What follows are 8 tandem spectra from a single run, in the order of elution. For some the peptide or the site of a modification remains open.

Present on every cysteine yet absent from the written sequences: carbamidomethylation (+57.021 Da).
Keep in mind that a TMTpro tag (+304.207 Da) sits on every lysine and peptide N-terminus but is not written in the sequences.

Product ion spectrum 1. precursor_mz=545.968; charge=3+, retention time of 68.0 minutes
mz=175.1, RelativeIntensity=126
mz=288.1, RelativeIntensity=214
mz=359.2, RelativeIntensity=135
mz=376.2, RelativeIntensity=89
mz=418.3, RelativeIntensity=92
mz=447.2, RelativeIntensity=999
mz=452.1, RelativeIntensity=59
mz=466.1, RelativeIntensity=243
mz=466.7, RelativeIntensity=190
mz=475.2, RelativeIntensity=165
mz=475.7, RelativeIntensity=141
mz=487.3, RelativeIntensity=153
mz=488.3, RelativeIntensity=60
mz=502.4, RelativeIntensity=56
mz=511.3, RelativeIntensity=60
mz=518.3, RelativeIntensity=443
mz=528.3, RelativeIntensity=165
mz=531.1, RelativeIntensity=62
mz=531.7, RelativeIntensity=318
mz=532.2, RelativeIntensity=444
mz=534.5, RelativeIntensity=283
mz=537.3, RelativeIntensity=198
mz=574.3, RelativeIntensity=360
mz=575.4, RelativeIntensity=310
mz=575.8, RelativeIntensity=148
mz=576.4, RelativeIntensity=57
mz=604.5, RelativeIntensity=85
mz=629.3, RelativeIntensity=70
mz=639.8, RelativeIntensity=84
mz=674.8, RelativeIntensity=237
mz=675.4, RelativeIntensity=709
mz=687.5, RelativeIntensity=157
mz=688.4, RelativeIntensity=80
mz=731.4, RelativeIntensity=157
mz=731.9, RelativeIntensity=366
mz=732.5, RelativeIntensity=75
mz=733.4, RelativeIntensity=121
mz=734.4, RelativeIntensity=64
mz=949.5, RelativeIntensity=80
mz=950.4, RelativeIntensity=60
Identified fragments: 175.1 y1 +R, 288.1 y2 +L, 359.2 y3 +A, 487.3 y4 +Q, 574.3 y5 +S, 687.5 y6 +L, 452.1 y8++ +SE, 604.5 b3 +EVA, 733.4 b4 +E, 949.5 b6 +SE, 475.2 b6++, 532.2 b7++ +L, 639.8 b9++ +SQ, 674.8 b10++ +A, 731.9 b11++ +L, 466.1 b6-H2O++, 488.3 y4 M+1, 688.4 y6 M+1, 734.4 b4 M+1, 950.4 b6 M+1
Proposed peptide: EVAESELSQALR
Confidence in the match: good, 90%
Other contenders: none in contention
Protein match: Putative conserved membrane protein (KY5_1308c, A0A291Q4A2)

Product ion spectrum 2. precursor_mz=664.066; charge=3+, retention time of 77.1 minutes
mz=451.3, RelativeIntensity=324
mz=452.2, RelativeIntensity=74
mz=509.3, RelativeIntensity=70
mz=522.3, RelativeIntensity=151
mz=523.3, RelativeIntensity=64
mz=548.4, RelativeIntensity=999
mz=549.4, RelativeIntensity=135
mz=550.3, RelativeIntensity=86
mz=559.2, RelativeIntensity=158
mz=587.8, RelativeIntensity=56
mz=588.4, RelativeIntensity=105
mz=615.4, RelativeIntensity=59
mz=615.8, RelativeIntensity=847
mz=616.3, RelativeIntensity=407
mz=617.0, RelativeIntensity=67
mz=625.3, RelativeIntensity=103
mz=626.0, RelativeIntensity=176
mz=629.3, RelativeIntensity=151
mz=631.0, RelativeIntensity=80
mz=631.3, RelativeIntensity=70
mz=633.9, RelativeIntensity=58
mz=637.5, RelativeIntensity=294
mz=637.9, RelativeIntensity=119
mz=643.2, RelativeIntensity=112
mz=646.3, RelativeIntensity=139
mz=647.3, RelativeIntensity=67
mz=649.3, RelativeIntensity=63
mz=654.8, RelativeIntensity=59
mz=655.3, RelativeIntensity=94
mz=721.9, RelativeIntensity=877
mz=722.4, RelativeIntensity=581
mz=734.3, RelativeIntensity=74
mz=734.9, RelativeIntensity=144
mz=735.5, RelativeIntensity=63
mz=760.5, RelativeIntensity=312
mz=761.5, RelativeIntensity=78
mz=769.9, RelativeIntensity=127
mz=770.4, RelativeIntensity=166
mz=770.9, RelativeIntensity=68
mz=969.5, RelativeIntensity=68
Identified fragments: 451.3 y1 +K, 548.4 y2 +P, 559.2 b9++, 721.9 b12++ +IVI, 770.4 b13++ +P, 615.8 b10++ or y9++, 760.5 y4 or b5, 452.2 y1 M+1, 549.4 y2 M+1
Proposed peptide: AAIEAAGDNIVIPK
Confidence in the match: tentative, 60%
Other contenders: something else [tentative, 40%]

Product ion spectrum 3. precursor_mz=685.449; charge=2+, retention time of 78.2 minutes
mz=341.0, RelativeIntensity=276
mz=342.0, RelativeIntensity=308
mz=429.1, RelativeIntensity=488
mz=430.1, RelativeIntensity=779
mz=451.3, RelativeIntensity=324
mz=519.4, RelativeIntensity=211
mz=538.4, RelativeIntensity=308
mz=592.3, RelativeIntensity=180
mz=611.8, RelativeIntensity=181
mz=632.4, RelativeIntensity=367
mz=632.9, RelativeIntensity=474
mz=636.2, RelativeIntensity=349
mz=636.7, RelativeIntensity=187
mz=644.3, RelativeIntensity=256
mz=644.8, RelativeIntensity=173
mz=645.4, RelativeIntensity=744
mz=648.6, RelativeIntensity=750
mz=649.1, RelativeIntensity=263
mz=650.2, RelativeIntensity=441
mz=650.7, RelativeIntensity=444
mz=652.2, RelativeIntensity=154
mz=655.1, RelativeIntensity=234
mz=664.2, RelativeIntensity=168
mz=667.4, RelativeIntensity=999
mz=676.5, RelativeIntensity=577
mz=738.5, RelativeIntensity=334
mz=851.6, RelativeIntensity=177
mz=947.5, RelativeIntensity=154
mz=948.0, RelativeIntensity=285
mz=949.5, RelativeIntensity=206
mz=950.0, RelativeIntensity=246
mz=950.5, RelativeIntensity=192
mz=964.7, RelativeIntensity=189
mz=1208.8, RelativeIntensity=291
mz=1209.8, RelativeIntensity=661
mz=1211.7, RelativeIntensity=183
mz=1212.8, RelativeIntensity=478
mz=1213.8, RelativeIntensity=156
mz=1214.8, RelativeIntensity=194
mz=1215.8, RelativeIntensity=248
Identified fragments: 451.3 y1 +K, 538.4 y2 +S, 738.5 y4 +SL, 851.6 y5 +L, 964.7 y6 +L, 519.4 b2 +TL, 632.4 b3 +L, 676.5 precursor-H2O++
Proposed peptide: TLLSLSK
Confidence in the match: firm, 99%
Other contenders: none in contention
Protein match: Cell division protein FtsI [Peptidoglycan synthetase] (KY5_3356, A0A291QA99)

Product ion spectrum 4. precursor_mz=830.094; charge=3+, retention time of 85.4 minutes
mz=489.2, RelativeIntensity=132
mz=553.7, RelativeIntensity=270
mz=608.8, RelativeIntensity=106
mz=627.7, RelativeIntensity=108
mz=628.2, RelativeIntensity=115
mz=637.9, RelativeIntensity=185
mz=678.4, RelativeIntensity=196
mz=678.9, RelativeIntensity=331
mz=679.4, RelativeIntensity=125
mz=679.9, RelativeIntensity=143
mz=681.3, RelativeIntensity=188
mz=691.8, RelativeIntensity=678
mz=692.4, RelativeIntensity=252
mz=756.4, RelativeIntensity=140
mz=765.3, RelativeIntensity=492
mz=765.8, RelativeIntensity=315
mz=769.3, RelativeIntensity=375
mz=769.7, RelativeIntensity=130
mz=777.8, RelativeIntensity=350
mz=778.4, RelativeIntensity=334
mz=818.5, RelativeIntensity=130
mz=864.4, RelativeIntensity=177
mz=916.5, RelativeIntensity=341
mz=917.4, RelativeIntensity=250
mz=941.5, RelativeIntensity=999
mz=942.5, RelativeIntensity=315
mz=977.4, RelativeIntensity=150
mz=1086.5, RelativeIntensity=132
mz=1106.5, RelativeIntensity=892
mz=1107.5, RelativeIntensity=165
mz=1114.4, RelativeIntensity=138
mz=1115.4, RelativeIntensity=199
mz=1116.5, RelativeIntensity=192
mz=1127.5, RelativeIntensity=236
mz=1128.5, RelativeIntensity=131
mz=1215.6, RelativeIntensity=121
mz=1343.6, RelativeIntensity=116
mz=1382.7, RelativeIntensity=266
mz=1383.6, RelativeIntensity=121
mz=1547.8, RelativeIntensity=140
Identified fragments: 941.5 y9, 1127.5 y10 +W, 1382.7 y13 +PAS, 691.8 y13++, 756.4 y14++ +E, 678.4 b4, 864.4 b6 +GE, 977.4 b7 +L, 489.2 b7++, 1106.5 b8 +E, 553.7 b8++, 637.9 b10++ +PA, 681.3 b11++ +S, 1547.8 b12 +W, 1086.5 b18++, 1343.6 b11-H2O, 765.3 b12-H2O++, 942.5 y9 M+1, 1107.5 b8 M+1, 1128.5 y10 M+1, 1383.6 y13 M+1
Proposed peptide: NASTGELEPASWPEALDVAAR
Confidence in the match: good, 90%
Other contenders: none in contention
Protein match: NADH-quinone oxidoreductase (KY5_4713, A0A291QDF5)

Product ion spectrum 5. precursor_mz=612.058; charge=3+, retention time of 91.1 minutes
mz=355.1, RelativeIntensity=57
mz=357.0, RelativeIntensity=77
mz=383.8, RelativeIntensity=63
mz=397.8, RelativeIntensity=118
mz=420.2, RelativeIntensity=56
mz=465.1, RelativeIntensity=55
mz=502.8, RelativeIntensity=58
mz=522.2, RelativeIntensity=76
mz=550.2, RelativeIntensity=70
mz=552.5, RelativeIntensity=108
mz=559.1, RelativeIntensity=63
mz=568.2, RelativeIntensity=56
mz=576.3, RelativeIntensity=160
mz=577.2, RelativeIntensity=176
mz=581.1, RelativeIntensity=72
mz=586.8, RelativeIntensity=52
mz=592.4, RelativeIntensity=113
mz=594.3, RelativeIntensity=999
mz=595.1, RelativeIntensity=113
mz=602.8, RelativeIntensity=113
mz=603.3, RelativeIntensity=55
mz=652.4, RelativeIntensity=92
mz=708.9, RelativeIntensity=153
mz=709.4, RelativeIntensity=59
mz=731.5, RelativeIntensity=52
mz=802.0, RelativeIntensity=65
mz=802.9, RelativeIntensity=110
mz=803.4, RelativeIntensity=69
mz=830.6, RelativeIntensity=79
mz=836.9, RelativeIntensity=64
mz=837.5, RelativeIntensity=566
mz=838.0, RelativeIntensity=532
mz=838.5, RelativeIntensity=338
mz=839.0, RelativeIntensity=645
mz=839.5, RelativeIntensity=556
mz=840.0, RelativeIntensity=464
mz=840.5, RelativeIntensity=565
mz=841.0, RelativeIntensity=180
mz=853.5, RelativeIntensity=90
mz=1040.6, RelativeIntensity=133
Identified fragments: 731.5 y6, 1040.6 y9 +PLV, 397.8 b2++ +GK, 502.8 b4++ +PL, 552.5 b5++ +V, 652.4 b7++ +SI, 708.9 b8++ +L, 802.0 b9++ +W
Proposed peptide: GKPLVSILWGR
Confidence in the match: good, 90%
Other contenders: none in contention
Protein match: Uracil-DNA glycosylase (ung, A0A291Q3C2)

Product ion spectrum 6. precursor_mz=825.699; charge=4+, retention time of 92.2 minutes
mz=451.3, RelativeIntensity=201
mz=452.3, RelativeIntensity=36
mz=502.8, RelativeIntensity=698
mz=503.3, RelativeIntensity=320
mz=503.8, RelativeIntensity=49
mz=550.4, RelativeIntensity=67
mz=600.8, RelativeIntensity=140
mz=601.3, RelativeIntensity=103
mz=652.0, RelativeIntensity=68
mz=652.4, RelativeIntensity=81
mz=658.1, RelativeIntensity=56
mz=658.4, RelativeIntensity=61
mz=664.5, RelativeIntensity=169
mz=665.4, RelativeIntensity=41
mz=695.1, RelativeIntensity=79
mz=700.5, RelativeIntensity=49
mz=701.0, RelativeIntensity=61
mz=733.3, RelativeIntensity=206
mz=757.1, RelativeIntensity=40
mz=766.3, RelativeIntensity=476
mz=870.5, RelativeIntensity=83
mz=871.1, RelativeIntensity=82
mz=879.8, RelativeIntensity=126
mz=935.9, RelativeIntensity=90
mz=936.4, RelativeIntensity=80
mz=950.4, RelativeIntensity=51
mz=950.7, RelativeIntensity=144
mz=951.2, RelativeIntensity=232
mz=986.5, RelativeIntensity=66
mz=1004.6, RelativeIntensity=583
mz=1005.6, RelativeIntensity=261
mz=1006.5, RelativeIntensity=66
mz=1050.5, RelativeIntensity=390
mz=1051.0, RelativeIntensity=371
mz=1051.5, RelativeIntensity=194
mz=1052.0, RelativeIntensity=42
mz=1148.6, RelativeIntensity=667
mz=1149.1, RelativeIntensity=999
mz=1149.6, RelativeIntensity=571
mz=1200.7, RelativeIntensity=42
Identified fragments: 451.3 y1 +K, 550.4 y2 +V, 664.5 y3 +N, 1004.6 y6 +PGW, 502.8 y6++, 1200.7 y8 +PV, 600.8 y8++, 870.5 b14++, 935.9 b15++ +M, 1050.5 b17++ +TQ, 1149.1 b19++ +PV, 452.3 y1 M+1, 665.4 y3 M+1, 1005.6 y6 M+1
Proposed peptide: VEVSFPGDHPLASVMTQPVPGWNVK
Confidence in the match: good, 90%
Other contenders: none in contention
Protein match: Conserved membrane protein in copper uptake, YcnI (KY5_3980, A0A291QBQ3)

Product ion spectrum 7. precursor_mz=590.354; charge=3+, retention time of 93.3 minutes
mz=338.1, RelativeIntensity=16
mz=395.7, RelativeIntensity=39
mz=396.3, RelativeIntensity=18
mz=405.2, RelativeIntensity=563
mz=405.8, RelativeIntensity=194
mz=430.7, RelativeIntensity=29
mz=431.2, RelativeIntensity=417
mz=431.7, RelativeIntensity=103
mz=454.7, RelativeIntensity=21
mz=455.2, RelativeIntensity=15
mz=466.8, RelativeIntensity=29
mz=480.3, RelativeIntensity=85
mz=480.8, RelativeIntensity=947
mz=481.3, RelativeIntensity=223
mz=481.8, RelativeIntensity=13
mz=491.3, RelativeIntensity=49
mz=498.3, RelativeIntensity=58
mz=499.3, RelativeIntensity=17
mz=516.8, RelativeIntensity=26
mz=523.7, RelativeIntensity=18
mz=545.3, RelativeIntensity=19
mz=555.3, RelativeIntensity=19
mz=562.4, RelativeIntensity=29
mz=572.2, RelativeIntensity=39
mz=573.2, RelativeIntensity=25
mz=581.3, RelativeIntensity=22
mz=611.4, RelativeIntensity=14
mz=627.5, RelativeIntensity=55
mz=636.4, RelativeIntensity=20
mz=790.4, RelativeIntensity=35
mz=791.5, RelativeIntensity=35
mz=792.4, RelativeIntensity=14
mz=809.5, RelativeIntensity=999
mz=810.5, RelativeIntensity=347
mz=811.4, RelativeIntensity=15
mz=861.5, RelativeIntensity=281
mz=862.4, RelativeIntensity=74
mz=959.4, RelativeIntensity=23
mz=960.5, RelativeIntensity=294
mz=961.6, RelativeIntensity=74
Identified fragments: 498.3 y4, 611.4 y5 +L, 809.5 y7 +PT, 405.2 y7++, 454.7 y8++ +V, 790.4 b5, 861.5 b6 +A, 431.2 b6++, 960.5 b7 +V, 480.8 b7++, 480.3 y4-H2O, 627.5 b10-H2O++, 499.3 y4 M+1, 810.5 y7 M+1, 862.4 b6 M+1
Proposed peptide: IEGADAVPTLPLLR
Confidence in the match: good, 90%
Other contenders: none in contention
Protein match: HTH cro/C1-type domain-containing protein (KY5_3661, A0A291QAF9)

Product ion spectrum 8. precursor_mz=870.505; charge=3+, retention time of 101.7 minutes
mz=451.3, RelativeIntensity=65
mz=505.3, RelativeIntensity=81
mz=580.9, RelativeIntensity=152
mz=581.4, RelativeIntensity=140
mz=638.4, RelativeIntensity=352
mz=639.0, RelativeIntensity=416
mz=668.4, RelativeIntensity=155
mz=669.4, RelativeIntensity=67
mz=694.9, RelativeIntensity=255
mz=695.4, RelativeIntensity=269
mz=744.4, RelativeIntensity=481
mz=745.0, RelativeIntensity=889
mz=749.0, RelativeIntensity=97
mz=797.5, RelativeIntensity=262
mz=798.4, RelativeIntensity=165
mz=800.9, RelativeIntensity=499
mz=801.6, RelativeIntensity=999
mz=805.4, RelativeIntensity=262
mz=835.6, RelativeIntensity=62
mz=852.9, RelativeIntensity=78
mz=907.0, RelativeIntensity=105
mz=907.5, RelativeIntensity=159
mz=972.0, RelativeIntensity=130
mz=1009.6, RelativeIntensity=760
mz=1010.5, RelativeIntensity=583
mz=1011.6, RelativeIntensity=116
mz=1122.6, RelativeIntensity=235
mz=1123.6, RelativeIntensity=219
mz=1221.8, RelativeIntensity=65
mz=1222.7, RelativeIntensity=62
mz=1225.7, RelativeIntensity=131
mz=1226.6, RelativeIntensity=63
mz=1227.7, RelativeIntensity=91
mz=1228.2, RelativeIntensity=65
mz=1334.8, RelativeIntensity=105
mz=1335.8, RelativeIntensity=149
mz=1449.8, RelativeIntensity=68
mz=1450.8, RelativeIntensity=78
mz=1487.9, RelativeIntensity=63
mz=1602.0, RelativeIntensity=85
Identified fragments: 668.4 y6, 797.5 y7 +E, 1009.6 y9 +PD, 505.3 y9++, 1122.6 y10 +L, 1221.8 y11 +V, 1334.8 y12 +L, 1449.8 y13 +D, 580.9 b8++, 638.4 b9++ +D, 694.9 b10++ +L, 1487.9 b11 +V, 744.4 b11++, 800.9 b12++ +L, 907.5 b14++ +PD, 972.0 b15++ +E, 669.4 y6 M+1, 798.4 y7 M+1, 1010.5 y9 M+1, 1222.7 y11 M+1
Proposed peptide: IRPAVGFDDLVLPDEPLGLLR
Confidence in the match: good, 90%
Other contenders: none in contention
Protein match: ATPase, AAA family (KY5_5466c, A0A291QG69)

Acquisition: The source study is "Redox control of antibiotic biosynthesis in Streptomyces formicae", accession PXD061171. The biological material was derived from Streptomyces formicae. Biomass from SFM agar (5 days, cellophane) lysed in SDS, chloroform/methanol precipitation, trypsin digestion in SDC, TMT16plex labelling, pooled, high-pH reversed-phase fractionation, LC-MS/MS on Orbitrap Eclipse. Sample details: material: whole-cell biomass; medium: SFM agar; time: 5 days growth. Digestion enzyme: trypsin. Recorded with CID fragmentation (instrument: Orbitrap Eclipse). Expect fragment mass errors of up to 0.5 m/z.